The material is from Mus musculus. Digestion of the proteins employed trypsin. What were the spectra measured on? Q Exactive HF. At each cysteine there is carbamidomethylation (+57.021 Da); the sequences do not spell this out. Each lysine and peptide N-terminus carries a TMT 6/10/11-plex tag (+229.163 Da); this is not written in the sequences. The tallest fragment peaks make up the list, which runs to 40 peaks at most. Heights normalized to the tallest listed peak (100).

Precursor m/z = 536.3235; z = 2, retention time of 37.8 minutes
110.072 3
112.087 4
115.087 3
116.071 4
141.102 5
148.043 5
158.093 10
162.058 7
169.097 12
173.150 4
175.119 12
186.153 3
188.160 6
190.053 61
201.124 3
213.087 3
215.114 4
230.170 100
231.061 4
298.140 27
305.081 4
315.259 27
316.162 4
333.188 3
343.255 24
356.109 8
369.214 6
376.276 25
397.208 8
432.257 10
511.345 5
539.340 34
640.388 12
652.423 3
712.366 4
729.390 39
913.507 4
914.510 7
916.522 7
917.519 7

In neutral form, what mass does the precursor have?
1070.632 Da. Working: subtract the proton mass 1.00728 from the m/z, then multiply by 2.

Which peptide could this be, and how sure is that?
IPAEVTGR, very strong

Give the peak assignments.
m/z 230.170: whole tag
m/z 729.390: y7
m/z 315.259: a1
m/z 298.140: int(PAE)
m/z 343.255: b1
m/z 175.119: y1
m/z 640.388: b4
m/z 432.257: y4
m/z 158.093: y1-NH3
m/z 397.208: int(PAEV)
m/z 511.345: b3
m/z 712.366: y7-NH3
m/z 316.162: y3-NH3
m/z 112.087: imm R-NH3
m/z 215.114: y2-NH3
m/z 333.188: y3

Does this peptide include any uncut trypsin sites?
No missed sites.

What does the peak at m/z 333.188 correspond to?
The peak at m/z 333.188 comes from y3, that is, the last 3 residues (TGR), charge 1+.

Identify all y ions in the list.
y1, y3, y4 and y7.